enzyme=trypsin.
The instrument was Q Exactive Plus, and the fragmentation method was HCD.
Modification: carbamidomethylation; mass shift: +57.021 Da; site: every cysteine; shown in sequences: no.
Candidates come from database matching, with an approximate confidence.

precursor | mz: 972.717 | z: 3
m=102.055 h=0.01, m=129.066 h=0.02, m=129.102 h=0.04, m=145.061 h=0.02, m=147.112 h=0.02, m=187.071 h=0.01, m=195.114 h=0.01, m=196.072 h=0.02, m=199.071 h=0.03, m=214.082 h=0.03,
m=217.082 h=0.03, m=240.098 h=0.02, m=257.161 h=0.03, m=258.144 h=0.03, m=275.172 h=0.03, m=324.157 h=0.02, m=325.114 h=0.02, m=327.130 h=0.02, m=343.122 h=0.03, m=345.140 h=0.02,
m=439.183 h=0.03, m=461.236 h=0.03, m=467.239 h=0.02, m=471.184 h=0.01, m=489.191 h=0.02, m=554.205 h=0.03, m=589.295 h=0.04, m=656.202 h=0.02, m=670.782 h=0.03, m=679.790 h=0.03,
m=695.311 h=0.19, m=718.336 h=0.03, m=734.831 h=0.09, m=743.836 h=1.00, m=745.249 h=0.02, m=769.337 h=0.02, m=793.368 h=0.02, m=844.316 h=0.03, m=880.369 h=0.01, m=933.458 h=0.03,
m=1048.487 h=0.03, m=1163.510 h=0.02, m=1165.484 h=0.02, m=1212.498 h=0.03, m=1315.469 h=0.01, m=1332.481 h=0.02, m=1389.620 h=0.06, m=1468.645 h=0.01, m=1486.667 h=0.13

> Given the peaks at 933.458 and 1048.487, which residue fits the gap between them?
A residue mass of 115.027, that of aspartate (D), matches the observed gap of 115.029.

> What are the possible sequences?
GSSEQAES[Phospho]DNMDVPPEDDSKEGAGEQK
How sure: high, 85%
Not ruled out: GSS[Phospho]EQAESDNMDVPPEDDSKEGAGEQK - very low, 10%
The peaks do not settle the modification site.

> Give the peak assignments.
743.836 = y14++; 695.311 = y13++; 1486.667 = y14+; 734.831 = y14-H2O++; 1389.620 = y13+; 129.102 = y1-H2O+; 589.295 = y6+; 343.122 = b4-H2O+; 199.071 = internal-SE-H2O; 933.458 = y9+; 554.205 = internal-PPEDD; 214.082 = b3-H2O+; 275.172 = y2+; 439.183 = internal-PPED; 257.161 = y2-H2O+; 258.144 = y2-NH3+; 1048.487 = y10+; 217.082 = internal-SE; 718.336 = y7+; 461.236 = y4+; 1163.510 = y11+; 489.191 = b5+; 147.112 = y1+; 345.140 = internal-SEQ; 327.130 = internal-SEQ-H2O; 129.066 = internal-GA; 793.368 = y15++; 324.157 = internal-PPE; 1165.484 = y22-H3PO4++; 467.239 = y9++; 145.061 = b2+; 195.114 = internal-PP; 1468.645 = y14-H2O+; 471.184 = b5-H2O+; 102.055 = E immonium; 187.071 = internal-EG